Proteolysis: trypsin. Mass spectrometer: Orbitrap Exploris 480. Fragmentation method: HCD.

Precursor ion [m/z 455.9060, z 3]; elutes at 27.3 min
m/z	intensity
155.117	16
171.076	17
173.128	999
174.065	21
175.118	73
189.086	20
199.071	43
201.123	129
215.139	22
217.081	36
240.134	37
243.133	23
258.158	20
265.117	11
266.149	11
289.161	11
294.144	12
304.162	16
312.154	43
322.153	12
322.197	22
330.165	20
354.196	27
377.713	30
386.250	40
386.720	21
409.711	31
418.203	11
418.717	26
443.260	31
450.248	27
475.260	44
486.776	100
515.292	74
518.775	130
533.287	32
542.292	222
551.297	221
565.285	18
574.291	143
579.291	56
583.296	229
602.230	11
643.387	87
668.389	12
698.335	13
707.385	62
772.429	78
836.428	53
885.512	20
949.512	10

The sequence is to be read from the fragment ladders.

With a charge of 3+, the precursor at m/z 455.9060 amounts to 1364.696 Da as a neutral molecule.

y series | from C-terminus | start H2O + H+ (19.018):
y1 175.118: +156.100 = R
y2 322.153: +147.035 = M(+15.99)
y3 450.248: +128.095 = K
y4 579.291: +129.043 = E
y5 707.385: +128.094 = K
y6 836.428: +129.043 = E
y7 949.512: +113.084 = L/I
MH+ minus the last y ion: 416.19 = a gap that this step does not resolve

b series, read from the N-terminus, starting from a proton (1.007):
b2 201.123: +200.116 = a gap (could be L/I + S, or T + V, in either order)
b3 330.165: +129.042 = E

Joining the ladders at b 330.165 and y 949.512: 87.03 = S

Together the steps give <gap 200.116>ESLEKEKM[Oxidation]R, with each open stretch written as its mass. Leu and Ile weigh the same, so both are written L.

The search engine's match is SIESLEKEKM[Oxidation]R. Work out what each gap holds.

The gap of 200.116 is SI, calculated 200.116.
Calculated mass 1364.697 Da; observed 1364.696 Da.

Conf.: almost certain, 99%
Peak annotations:
y1: 175.118
y2: 322.153
y3: 450.248
y4: 579.291
y5: 707.385
y5 2+: 354.196
y6: 836.428
y6 2+: 418.717
y7: 949.512
y7 2+: 475.260
y8 2+: 518.775
y9 2+: 583.296
b2: 201.123
b3: 330.165
y2-CH4SO: 258.158
y3-CH4SO: 386.250
y4-CH4SO: 515.292
y5-CH4SO: 643.387
y5-CH4SO 2+: 322.197
y6-CH4SO: 772.429
y6-CH4SO 2+: 386.720
y6-H2O 2+: 409.711
y7-CH4SO: 885.512
y7-CH4SO 2+: 443.260
y8-CH4SO 2+: 486.776
y9-CH4SO 2+: 551.297
y9-H2O 2+: 574.291
b3-H2O: 312.154
a2: 173.128
internal-ES-CO: 189.086
internal-ES-H2O: 199.071
internal-IE-CO: 215.139
internal-ES: 217.081
internal-IE: 243.133